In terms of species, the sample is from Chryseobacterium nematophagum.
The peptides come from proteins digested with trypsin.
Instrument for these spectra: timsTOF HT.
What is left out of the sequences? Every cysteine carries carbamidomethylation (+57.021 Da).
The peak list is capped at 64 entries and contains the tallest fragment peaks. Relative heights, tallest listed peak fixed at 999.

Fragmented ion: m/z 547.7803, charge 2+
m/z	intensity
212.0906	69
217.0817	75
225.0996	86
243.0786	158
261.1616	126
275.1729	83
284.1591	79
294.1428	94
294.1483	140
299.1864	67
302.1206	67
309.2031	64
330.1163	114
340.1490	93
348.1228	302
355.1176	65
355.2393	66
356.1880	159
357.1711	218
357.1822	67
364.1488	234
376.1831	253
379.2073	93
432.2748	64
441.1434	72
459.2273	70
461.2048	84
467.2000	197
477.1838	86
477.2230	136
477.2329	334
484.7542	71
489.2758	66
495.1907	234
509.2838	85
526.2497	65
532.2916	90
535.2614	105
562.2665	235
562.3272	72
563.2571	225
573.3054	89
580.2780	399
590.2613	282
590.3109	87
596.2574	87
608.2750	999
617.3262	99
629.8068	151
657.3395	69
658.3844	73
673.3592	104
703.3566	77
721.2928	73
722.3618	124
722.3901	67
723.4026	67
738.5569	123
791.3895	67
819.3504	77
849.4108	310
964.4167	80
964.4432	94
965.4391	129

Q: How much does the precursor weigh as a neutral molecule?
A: 1093.546 Da = 2 × (m/z − 1.00728).

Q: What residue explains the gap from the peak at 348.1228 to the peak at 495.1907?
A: A gap of 147.0679 fits phenylalanine (F), residue mass 147.0684.

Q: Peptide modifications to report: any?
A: No reportable modification.

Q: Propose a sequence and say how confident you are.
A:
1) MTDFLLQNL (probable)

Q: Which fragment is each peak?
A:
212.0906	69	?
217.0817	75	?
225.0996	86	?
243.0786	158	?
261.1616	126	?
275.1729	83	?
284.1591	79	?
294.1428	94	?
294.1483	140	?
299.1864	67	?
302.1206	67	?
309.2031	64	?
330.1163	114	b(3)-H2O
340.1490	93	?
348.1228	302	b(3)
355.1176	65	?
355.2393	66	?
356.1880	159	?
357.1711	218	?
357.1822	67	y(3)-NH3
364.1488	234	TDF internal
376.1831	253	?
379.2073	93	?
432.2748	64	?
441.1434	72	?
459.2273	70	?
461.2048	84	?
467.2000	197	?
477.1838	86	b(4)-H2O
477.2230	136	?
477.2329	334	TDFL internal
484.7542	71	?
489.2758	66	?
495.1907	234	b(4)
509.2838	85	?
526.2497	65	?
532.2916	90	?
535.2614	105	?
562.2665	235	?
562.3272	72	?
563.2571	225	?
573.3054	89	?
580.2780	399	a(5)
590.2613	282	b(5)-H2O
590.3109	87	?
596.2574	87	?
608.2750	999	b(5)
617.3262	99	?
629.8068	151	?
657.3395	69	?
658.3844	73	?
673.3592	104	?
703.3566	77	b(6)-H2O
721.2928	73	?
722.3618	124	?
722.3901	67	?
723.4026	67	?
738.5569	123	?
791.3895	67	?
819.3504	77	?
849.4108	310	b(7)
964.4167	80	?
964.4432	94	?
965.4391	129	?

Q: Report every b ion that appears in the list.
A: b3, b4, b5 and b7.

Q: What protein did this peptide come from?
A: S9 family peptidase (D1632_15785, A0A3M7L8B7), residues 701 to 709 (other genes whose proteins hold it: 1).